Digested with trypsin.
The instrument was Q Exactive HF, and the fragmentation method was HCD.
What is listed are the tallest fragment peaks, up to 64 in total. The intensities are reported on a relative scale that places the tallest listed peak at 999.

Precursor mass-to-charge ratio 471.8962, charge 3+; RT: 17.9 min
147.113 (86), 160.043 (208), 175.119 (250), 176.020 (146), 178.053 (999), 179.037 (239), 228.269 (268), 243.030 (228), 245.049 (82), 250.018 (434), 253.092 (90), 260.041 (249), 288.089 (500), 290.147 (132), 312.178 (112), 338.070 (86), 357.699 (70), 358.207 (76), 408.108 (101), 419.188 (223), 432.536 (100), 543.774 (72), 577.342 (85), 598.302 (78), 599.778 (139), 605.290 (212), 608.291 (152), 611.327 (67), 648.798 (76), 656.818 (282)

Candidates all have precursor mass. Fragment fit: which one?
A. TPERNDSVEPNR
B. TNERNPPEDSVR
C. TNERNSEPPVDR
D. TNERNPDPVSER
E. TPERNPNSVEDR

Selected: E, TPERNPNSVEDR. Counting the matched b and y ions gives 5 for A, 3 for B, 3 for C, 2 for D and 8 for E.

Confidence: firm, 99%
Peak annotations:
y(11)++: 656.82
y(1)+: 175.12
y(3)+: 419.19
y(5)+: 605.29
y(10)++: 608.29
y(10)-NH3++: 599.78
y(2)+: 290.15
b(5)+: 598.30
y(9)++: 543.77